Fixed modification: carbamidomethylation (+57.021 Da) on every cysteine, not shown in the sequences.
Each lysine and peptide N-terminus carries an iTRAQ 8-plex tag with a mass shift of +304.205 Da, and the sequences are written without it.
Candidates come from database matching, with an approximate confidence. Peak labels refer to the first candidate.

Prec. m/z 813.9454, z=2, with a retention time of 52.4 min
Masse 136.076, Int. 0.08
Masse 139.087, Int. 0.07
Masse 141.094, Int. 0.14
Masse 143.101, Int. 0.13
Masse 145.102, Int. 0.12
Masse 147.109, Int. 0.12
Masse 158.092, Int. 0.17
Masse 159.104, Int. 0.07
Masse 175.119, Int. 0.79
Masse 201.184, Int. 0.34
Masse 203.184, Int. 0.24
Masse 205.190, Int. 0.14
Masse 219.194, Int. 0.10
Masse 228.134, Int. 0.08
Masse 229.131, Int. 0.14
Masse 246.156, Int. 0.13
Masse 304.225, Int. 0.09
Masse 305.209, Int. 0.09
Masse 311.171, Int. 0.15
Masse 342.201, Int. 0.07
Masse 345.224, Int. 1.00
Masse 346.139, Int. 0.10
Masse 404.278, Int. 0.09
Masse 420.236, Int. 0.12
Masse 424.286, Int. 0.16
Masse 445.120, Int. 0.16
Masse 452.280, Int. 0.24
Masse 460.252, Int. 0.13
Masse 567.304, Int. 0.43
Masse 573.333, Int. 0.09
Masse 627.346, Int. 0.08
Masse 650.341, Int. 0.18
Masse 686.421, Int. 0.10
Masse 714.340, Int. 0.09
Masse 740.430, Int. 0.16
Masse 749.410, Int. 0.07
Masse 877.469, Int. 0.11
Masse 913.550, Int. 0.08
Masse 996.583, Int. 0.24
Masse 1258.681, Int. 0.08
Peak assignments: y1 +R at 175.119, y2 +A at 246.156, y3 +V at 345.224, y4 +D at 460.252, y5 +I at 573.333, y6 +L at 686.421, y8 +VQ at 913.550, b1 +F at 452.280, b2 +D at 567.304, b3 +M[+15.9949] at 714.340, y1-NH3 at 158.092, y2-NH3 at 229.131, y9-CH4SO at 996.583, b3-CH4SO at 650.341, b4-CH4SO at 749.410, b5-CH4SO at 877.469, a1 at 424.286, internal-VQ at 228.134, internal-LID at 342.201, cleaved tag at 305.209
Possible peptides:
  FDM[+15.9949]VQLIDVAR (0.99)
Modifications: oxidation on M3
Matched intensity: 63%
Cleavages seen: 9 of 10
From protein: Serine/threonine-protein kinase A-Raf (Araf, P14056)
Precursor neutral mass: 1625.876 Da
Order taken from the database: V4-Q5

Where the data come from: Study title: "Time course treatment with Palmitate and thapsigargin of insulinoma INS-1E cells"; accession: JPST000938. The biological material was derived from Rattus rattus. The sample: material: INS-1E insulinoma cells; strain: INS-1E. Digestion was done with trypsin. Spectra from LTQ Orbitrap Velos, fragmentation method HCD.